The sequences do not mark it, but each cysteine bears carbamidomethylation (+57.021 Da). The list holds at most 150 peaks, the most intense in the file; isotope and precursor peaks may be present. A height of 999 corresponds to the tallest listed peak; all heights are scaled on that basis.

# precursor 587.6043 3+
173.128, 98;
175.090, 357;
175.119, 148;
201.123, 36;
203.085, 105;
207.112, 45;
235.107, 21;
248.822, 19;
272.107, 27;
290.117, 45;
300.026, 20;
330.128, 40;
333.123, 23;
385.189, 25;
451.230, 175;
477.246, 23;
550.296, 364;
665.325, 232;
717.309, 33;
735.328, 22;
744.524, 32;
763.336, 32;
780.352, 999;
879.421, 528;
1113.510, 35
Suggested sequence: AMSIMNSFVN[Deamidated]DVFER, probability 0.99
Precursor error: +0.1 ppm
Matched intensity: 96%
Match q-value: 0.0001
Assignments:
173.128: internal-SI-CO
175.090: a2
175.119: y1
201.123: internal-SI
203.085: b2
207.112: internal-SF-CO
235.107: internal-SF
272.107: b3-H2O
290.117: b3
330.128: internal-VN[Deamidated]D
333.123: internal-MNS
385.189: b4-H2O
451.230: y3
550.296: y4
665.325: y5
717.309: b7-H2O
780.352: y6
879.421: y7
1113.510: y9

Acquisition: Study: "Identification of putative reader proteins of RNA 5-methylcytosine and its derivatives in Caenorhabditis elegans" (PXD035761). The specimen is from Caenorhabditis elegans. The sample: material: whole worm lysate, RNA bait pulldown; time: gravid adult; medium: NGM plates with E. coli HB101. The digesting enzyme was trypsin. Acquisition instrument: Q Exactive. Peaks come from MaxQuant's processed lists, in which most multiply charged fragments are given as 1+.